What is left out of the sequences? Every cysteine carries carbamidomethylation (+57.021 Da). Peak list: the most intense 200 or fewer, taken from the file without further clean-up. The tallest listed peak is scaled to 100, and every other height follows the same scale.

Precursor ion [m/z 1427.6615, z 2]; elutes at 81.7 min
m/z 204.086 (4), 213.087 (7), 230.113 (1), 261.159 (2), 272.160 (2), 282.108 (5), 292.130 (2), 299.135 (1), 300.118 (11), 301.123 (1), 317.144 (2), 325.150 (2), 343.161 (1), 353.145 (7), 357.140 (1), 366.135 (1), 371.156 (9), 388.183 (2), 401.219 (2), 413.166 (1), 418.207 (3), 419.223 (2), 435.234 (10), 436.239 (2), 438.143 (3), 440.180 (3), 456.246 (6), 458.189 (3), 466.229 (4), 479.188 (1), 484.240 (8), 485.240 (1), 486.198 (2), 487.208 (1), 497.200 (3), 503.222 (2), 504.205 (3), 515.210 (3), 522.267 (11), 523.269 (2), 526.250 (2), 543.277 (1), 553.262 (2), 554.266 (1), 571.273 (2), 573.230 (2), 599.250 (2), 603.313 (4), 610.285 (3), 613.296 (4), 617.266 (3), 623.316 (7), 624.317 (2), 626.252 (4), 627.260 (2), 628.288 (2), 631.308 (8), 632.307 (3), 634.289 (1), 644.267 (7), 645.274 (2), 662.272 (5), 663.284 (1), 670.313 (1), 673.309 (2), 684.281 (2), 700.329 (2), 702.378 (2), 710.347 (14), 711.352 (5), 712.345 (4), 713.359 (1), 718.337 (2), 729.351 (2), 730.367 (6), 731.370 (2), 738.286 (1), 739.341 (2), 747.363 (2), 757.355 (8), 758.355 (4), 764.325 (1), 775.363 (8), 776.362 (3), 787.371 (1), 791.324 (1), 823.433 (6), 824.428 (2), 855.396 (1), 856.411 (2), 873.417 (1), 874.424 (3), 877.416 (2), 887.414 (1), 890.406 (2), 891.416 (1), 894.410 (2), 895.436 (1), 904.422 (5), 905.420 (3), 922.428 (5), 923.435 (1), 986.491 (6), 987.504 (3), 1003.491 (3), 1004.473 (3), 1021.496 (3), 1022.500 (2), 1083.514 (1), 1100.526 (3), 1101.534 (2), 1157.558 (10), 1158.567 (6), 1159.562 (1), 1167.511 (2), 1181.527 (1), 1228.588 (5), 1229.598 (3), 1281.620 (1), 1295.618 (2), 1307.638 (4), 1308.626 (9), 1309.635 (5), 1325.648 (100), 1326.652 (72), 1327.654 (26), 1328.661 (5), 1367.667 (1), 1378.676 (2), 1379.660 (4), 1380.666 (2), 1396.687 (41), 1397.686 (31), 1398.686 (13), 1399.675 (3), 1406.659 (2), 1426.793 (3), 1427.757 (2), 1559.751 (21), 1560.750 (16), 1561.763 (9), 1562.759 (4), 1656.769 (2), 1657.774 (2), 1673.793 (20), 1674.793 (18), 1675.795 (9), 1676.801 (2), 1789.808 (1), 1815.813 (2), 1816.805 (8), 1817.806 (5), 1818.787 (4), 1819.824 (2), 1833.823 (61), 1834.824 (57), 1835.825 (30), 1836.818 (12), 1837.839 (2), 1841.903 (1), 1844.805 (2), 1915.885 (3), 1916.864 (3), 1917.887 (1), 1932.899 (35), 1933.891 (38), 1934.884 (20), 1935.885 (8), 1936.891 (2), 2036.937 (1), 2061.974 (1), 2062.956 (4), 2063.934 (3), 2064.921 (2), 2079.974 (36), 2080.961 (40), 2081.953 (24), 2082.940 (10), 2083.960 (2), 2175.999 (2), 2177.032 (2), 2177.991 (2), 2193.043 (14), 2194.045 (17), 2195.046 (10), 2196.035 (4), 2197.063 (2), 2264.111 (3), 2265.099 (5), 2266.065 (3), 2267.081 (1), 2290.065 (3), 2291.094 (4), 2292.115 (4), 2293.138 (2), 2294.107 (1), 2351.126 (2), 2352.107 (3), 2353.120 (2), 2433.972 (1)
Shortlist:
  FGSPDSALFVCNYAPAGNYLSTSPYR, probability 99%
Modifications: only the fixed ones; Intensity explained: 83%; Bond coverage: 19 of 25; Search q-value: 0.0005; From protein: GLIPR1 like 1 (GLIPR1L1, A0AC11AZA1); Location: 203-228; Observed mass: 2853.308 Da; Residues the ladder does not order: F1-S3, P4-D5, S6-A7, P24-R26
What each peak is: 1325.648 [y12], 1326.652 [y12 iso1], 1833.823 [y16], 1834.824 [y16 iso1], 1396.687 [y13], 2080.961 [y18 iso1], 1933.891 [y17 iso1], 2079.974 [y18], 1932.899 [y17], 1397.686 [y13 iso1], 1835.825 [y16 iso2], 1327.654 [y12 iso2], 2081.953 [y18 iso2], 1559.751 [y14], 1673.793 [y15], 1934.884 [y17 iso2], 1674.793 [y15 iso1], 2194.045 [y19 iso1], 1560.750 [y14 iso1], 710.347 [y6], 2193.043 [y19], 1398.686 [y13 iso2], 1836.818 [y16 iso3], 300.118 [int. SPD], 522.267 [y4], 435.234 [y3], 2195.046 [y19 iso2], 1157.558 [y10], 2082.940 [y18 iso3], 371.156 [int. PDSA], 1675.795 [y15 iso2], 1308.626 [y12-NH3], 1561.763 [y14 iso2], 631.308 [int. PDSALF], 1816.805 [y16-NH3], 484.240 [int. PDSAL], 775.363 [b8], 757.355 [b8-H2O], 1935.885 [y17 iso3], 623.316 [y5], 644.267 [b7-H2O], 213.087 [int. PD], 1158.567 [y10 iso1], 986.491 [y8], 823.433 [y7], 1328.661 [y12 iso3], 1817.806 [y16-NH3 iso1], 711.352 [y6 iso1], 922.428 [b9], 1309.635 [y12-NH3 iso1], 904.422 [b9-H2O], 662.272 [b7], 282.108 [int. SPD-H2O], 1228.588 [y11], 2196.035 [y19 iso3], 758.355 [b8-H2O iso1], 1379.660 [y13-NH3], 1307.638 [y12-H2O], 2062.956 [y18-NH3], 1562.759 [y14 iso3], 1915.885 [y17-NH3], 1229.598 [y11 iso1], 1100.526 [y9], 504.205 [b5], 438.143 [int. CNY], 632.307 [int. PDSALF iso1], 1021.496 [b10], 418.207 [y3-NH3], 905.420 [b9-H2O iso1], 1003.491 [b10-H2O], 776.362 [b8 iso1], 1815.813 [y16-H2O], 1656.769 [y15-NH3], 747.363 [a8], 645.274 [b7-H2O iso1], 1657.774 [y15-NH3 iso1], 1380.666 [y13-NH3 iso1], 2175.999 [y19-NH3], 272.160 [int. SAL], 486.198 [b5-H2O], 1022.500 [b10 iso1], 1378.676 [y13-H2O], 436.239 [y3 iso1], 2351.126 [y21], 1101.534 [y9 iso1], 261.159 [int. LF], 523.269 [y4 iso1], 624.317 [y5 iso1], 1676.801 [y15 iso3], 573.230 [b6-H2O], 503.222 [int. PAGNY], 292.130 [b3], 485.240 [int. PDSAL iso1], 357.140 [int. GSPD], 1159.562 [y10 iso2], 2061.974 [y18-H2O], 1083.514 [y9-NH3], 923.435 [b9 iso1], 1181.527 [b11], 301.123 [int. SPD iso1]

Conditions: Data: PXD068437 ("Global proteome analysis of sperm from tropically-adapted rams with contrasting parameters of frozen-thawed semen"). Source species: Ovis aries. Recorded for this sample: strain: hair sheep. Proteolysis: trypsin. Which instrument? Q Exactive Plus.